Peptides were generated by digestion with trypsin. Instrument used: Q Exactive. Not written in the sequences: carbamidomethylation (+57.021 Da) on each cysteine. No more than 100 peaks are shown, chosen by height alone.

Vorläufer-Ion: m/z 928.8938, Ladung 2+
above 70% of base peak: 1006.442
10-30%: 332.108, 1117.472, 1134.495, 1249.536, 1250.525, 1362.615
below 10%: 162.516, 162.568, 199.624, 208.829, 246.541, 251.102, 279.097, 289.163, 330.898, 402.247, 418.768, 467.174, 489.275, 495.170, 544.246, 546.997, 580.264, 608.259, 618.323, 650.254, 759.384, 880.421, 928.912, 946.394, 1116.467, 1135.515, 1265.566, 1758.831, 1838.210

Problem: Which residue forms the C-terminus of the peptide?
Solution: R, arginine.

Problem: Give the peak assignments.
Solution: 289.163 is y2 | 402.247 is y3 | 489.275 is y4 | 618.323 is y5 | 1006.442 is y8 | 1134.495 is y9 | 1249.536 is y10 | 1362.615 is y11 | 332.108 is b3 | 495.170 is b4 | 608.259 is b5 | 1117.472 is y9-NH3 | 580.264 is a5 | 251.102 is internal DY-CO | 279.097 is internal DY

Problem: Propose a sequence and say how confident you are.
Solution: TDDYLDQPCMESINR
Probability: 0.99

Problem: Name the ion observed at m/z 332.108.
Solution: The peak at m/z 332.108 is the ion b3, which here means the first 3 residues (TDD), charge 1+.

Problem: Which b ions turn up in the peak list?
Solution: b3, b4 and b5.